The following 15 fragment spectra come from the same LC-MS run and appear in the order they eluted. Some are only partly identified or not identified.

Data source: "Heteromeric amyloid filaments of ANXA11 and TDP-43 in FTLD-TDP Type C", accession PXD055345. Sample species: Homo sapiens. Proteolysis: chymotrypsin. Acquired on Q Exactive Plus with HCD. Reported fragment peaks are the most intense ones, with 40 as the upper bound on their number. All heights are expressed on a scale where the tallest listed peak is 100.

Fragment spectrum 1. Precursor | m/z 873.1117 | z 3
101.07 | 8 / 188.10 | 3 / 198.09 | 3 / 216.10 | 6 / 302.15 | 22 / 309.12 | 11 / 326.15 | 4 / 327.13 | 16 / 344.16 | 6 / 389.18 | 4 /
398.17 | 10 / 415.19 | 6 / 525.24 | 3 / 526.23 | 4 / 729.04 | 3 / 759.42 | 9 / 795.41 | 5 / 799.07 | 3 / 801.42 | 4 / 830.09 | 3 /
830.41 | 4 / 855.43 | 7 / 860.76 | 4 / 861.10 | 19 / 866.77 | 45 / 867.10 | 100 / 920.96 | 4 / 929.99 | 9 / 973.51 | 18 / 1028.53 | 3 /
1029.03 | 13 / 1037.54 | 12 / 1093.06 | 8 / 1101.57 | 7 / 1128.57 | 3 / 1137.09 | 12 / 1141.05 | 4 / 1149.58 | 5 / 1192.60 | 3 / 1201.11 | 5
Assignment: unassigned
Precursor neutral mass: 2616.313 Da

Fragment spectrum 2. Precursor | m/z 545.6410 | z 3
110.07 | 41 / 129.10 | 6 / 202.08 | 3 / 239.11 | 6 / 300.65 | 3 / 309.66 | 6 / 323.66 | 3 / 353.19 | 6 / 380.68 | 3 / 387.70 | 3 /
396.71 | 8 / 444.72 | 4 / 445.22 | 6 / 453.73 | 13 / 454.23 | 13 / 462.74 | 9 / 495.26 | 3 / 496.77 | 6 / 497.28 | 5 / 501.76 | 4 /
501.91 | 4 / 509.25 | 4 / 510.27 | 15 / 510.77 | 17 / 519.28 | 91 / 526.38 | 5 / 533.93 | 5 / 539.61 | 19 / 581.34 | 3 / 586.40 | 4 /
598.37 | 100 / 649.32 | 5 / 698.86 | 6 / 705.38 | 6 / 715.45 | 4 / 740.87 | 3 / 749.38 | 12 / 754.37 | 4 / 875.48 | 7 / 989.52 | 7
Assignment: VRKVDPRKDAHSNL 0.60
Precursor neutral mass: 1633.901 Da
Ion assignments: imm H 110.07; internal SN 202.08; y9-18^2 510.27; y9-17^2 510.77; y9^2 519.28; b5-17 581.34; b5 598.37; internal PRKDAH 705.38

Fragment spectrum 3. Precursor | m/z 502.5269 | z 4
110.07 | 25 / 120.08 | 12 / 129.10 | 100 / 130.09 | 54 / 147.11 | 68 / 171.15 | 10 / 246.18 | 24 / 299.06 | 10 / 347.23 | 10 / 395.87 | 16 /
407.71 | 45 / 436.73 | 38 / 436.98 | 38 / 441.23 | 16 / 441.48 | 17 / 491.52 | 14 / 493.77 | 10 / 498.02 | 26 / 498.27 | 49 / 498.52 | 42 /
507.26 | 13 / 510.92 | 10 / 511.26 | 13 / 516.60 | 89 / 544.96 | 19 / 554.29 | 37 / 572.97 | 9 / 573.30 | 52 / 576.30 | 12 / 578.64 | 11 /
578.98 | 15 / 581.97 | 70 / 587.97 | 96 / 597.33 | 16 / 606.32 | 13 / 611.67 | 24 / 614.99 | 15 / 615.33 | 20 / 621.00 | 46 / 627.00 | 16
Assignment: unknown
Precursor neutral mass: 2006.078 Da

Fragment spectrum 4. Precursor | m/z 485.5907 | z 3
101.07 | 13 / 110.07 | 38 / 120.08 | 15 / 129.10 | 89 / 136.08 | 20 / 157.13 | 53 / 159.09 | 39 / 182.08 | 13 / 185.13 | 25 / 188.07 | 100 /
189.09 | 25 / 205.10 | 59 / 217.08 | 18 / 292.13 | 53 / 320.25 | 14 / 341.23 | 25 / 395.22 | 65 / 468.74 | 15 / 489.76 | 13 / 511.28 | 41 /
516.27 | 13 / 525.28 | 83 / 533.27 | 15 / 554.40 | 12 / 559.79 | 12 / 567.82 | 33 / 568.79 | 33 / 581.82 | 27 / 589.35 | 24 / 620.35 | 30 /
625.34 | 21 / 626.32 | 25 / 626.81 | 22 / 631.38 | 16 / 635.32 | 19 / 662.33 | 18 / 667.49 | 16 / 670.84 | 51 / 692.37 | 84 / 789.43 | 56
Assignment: not identified
Precursor neutral mass: 1453.750 Da

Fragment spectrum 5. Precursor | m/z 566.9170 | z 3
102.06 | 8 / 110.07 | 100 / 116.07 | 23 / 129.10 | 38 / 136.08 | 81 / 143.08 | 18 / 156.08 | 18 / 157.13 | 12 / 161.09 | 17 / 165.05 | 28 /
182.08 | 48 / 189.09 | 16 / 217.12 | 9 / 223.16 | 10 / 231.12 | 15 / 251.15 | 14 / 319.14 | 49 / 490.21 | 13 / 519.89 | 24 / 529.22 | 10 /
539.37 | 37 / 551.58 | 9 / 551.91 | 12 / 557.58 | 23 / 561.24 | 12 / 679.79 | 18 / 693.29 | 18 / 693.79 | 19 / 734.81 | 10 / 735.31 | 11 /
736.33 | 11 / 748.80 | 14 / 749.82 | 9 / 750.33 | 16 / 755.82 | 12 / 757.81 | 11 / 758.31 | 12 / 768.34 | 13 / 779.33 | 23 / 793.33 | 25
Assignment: unidentified
Precursor neutral mass: 1697.729 Da

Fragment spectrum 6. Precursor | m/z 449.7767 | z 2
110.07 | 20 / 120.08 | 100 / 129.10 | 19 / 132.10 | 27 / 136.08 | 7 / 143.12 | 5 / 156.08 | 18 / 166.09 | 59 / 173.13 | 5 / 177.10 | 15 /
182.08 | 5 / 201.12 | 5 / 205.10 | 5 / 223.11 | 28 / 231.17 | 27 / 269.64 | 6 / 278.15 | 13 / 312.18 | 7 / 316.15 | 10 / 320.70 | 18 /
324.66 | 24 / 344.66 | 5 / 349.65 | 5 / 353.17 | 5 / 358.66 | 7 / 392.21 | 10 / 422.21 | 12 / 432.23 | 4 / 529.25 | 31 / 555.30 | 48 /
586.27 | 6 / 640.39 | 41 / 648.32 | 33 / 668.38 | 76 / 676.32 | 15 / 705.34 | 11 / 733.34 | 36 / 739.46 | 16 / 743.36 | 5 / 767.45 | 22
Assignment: VRQNGIVL 0.65
Precursor neutral mass: 897.539 Da
Ion assignments: y1 132.10; y2 231.17; b5-17^2 269.64; b5^2 278.15; b5 555.30; a6 640.39; b6 668.38; a7 739.46; b7 767.45

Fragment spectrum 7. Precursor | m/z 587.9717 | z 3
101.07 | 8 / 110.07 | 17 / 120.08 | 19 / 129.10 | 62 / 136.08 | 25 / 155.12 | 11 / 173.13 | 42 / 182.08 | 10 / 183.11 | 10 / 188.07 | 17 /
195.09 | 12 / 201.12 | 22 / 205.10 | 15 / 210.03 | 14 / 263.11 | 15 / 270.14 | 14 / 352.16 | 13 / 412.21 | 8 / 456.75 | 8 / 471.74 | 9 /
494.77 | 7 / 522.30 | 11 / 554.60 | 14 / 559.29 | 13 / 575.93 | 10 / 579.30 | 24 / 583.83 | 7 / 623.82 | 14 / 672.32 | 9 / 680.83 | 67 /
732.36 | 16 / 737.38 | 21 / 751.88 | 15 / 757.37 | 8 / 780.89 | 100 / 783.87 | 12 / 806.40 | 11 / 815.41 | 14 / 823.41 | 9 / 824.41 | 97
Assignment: unassigned
Precursor neutral mass: 1760.893 Da

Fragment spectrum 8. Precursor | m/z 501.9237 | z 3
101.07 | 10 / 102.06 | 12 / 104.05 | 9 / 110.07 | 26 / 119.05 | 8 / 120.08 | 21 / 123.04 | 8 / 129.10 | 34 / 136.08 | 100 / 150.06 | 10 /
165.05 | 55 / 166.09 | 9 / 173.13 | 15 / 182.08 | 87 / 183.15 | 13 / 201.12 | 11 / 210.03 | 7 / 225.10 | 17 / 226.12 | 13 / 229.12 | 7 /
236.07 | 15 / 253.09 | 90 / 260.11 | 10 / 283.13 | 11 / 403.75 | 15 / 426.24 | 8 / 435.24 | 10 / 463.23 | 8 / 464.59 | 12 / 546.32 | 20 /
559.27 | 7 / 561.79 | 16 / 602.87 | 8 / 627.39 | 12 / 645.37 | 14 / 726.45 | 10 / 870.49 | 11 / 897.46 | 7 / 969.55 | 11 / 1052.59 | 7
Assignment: DHPLPTVHPQVTY 0.98
Modified residues: none | Protein's organism: Homo sapiens | Precursor neutral mass: 1502.749 Da | Stretches of unproven order: D1-H2, P3-L4, P5-H8, P9-Q10
Ion assignments: imm Q 101.07; imm H 110.07; imm Y 136.08; internal TV-28 173.13; y1 182.08; internal TV 201.12; a2 225.10; internal PQ 226.12; b2 253.09; y2 283.13; a4 435.24; b4 463.23; b10^2 561.79; internal PLPTVH 645.37; b8 897.46

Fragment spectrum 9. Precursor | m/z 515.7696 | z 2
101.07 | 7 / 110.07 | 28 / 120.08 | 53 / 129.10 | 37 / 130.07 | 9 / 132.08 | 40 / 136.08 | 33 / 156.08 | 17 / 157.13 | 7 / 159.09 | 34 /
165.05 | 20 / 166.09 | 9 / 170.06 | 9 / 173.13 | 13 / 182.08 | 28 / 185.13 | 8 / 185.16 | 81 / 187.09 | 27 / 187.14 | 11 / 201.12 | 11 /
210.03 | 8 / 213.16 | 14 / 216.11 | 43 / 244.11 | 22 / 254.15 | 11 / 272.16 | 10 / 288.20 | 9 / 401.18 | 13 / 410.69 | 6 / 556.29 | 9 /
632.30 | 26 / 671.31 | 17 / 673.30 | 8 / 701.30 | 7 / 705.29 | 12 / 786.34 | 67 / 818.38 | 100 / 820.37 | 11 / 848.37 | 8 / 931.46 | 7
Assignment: VIWDNDRL 0.85
Modified residues: none | Protein's organism: Homo sapiens | Precursor neutral mass: 1029.525 Da | Stretches of unproven order: D4-D6, R7-L8
Ion assignments: imm W 159.09; a2 185.16; b2 213.16; y2 288.20; y6-17^2 401.18; y5 632.30; y6 818.38; y7 931.46

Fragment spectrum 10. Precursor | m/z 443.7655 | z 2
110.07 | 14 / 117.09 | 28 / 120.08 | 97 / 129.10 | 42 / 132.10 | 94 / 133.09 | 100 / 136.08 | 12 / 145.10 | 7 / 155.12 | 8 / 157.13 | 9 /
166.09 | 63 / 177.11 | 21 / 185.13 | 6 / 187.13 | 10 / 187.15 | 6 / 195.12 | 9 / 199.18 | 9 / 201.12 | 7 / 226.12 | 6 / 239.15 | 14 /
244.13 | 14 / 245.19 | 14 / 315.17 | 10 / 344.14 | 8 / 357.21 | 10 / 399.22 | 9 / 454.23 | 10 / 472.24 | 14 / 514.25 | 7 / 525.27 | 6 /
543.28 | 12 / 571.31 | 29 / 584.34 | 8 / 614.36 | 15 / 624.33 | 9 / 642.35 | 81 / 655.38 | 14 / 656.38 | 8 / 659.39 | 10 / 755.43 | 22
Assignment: KDLDVAIL 0.98
Modified residues: none | Protein's organism: Homo sapiens | Precursor neutral mass: 885.516 Da | Stretches of unproven order: K1-D2
Ion assignments: y1 132.10; b2-18 226.12; b2 244.13; y2 245.19; internal DLD 344.14; b3 357.21; internal LDVA 399.22; b4-18 454.23; b4 472.24; b5 571.31; b6-18 624.33; b6 642.35; b7 755.43

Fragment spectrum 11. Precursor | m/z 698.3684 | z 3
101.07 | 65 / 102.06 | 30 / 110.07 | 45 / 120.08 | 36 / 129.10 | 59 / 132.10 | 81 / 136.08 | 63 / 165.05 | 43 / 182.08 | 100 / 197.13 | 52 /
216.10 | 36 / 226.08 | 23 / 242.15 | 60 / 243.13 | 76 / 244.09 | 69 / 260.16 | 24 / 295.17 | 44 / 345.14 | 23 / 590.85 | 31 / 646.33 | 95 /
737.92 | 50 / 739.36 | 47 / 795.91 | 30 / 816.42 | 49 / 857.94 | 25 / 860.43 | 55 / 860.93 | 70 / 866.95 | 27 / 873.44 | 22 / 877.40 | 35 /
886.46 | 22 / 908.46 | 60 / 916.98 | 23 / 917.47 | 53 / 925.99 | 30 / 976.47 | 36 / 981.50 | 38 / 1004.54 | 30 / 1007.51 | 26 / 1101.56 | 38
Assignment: NETFQKEVIGSRLETTQL 0.99
Modified residues: none | Protein's organism: Homo sapiens | Precursor neutral mass: 2092.083 Da | Stretches of unproven order: N1-E2, F4-E7, G10-E14
Ion assignments: imm Q 101.07; imm E 102.06; imm F 120.08; y1 132.10; a2 216.10; b2-18 226.08; y2-18 242.15; y2-17 243.13; b2 244.09; y2 260.16; b3 345.14; b14^2 816.42; b15-18^2 857.94; b15^2 866.95; b7 877.40; b16-18^2 908.46; b16^2 917.47; b8 976.47; b17^2 981.50; y9 1004.54

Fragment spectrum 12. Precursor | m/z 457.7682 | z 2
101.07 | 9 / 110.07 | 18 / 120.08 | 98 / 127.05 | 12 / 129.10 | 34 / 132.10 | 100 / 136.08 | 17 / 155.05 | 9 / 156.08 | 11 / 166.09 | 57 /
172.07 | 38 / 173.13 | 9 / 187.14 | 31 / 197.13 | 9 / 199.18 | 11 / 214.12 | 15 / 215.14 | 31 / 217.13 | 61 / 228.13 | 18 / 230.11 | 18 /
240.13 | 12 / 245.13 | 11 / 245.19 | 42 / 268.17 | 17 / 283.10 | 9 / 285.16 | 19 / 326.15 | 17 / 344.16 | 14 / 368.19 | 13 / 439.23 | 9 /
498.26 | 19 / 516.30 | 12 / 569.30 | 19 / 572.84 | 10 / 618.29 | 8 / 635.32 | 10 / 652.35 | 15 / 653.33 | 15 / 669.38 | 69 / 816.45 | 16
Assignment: GNINVATLL 0.98
Modified residues: none | Protein's organism: Homo sapiens | Precursor neutral mass: 913.522 Da | Stretches of unproven order: G1-N2, N4-V5
Ion assignments: y1 132.10; b2-17 155.05; b2 172.07; y2 245.19; b3 285.16; b5 498.26; b6 569.30; b7-17 653.33

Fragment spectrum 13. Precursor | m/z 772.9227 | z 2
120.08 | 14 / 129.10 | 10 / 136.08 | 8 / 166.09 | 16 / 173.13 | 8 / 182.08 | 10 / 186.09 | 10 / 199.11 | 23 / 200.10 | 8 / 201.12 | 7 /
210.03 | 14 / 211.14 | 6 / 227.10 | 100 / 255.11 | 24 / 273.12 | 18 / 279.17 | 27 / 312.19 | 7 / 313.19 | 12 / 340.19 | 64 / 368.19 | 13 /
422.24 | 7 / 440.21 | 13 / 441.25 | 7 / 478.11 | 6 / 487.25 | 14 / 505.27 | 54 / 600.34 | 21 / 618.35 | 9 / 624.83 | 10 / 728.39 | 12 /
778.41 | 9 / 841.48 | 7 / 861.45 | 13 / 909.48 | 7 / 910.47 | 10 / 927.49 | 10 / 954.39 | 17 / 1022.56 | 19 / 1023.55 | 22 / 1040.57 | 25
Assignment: unknown
Precursor neutral mass: 1543.831 Da

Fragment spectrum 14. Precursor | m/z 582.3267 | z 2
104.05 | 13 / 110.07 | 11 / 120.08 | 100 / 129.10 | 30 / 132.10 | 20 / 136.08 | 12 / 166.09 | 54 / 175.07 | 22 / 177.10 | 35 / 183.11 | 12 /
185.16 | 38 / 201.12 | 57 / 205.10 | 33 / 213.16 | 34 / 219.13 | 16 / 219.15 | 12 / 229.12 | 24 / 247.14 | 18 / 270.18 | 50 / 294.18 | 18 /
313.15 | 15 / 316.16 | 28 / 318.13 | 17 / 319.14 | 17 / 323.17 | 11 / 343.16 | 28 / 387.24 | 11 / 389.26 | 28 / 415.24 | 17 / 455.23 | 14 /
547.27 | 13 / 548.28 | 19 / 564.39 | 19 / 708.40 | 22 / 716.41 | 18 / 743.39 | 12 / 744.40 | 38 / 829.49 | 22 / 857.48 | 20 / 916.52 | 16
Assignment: no confident match
Precursor neutral mass: 1162.639 Da

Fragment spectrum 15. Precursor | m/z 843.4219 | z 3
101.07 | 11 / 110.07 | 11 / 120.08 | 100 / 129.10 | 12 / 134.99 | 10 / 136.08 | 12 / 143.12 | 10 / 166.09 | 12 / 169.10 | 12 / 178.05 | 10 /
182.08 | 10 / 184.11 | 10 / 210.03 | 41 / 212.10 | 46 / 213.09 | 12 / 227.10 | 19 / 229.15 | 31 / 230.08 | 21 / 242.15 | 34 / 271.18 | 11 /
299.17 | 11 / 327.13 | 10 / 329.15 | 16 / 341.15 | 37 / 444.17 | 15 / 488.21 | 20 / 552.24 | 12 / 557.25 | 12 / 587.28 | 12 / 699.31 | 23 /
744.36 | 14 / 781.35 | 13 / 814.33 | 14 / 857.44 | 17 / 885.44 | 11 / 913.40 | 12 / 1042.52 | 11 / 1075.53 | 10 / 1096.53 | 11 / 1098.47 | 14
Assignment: not identified
Precursor neutral mass: 2527.244 Da